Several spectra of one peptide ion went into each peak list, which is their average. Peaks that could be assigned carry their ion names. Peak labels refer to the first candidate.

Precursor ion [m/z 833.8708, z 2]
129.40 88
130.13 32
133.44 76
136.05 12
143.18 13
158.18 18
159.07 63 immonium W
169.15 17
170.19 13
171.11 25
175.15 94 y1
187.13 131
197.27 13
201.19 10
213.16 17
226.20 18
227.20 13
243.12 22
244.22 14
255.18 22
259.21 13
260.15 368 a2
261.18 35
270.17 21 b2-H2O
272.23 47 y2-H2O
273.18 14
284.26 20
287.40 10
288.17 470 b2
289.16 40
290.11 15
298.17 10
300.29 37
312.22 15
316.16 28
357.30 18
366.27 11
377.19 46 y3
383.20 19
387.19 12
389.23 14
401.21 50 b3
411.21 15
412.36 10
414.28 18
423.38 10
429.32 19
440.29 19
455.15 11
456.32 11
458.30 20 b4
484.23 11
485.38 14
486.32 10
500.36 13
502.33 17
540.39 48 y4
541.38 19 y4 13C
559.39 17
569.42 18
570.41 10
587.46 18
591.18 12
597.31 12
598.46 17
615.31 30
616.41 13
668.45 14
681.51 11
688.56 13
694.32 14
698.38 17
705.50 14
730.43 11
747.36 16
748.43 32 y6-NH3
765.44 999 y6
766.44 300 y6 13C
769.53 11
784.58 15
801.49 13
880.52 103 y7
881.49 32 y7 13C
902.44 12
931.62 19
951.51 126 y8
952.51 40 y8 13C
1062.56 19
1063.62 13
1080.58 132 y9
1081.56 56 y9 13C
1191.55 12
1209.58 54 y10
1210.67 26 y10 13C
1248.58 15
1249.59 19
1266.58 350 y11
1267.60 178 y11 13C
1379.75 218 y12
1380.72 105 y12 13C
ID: TWLGEEADPQYSDR
Assignment confidence: 0.99
Mods: none | Calculated monoisotopic mass: 1665.7271 Da | Order not fixed by the main ion series: T1-W2, P9-Q10, S12-D13

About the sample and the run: Organism of origin: Zea mays. Fragmentation method: HCD. Fragment m/z values are accurate only to about 0.5.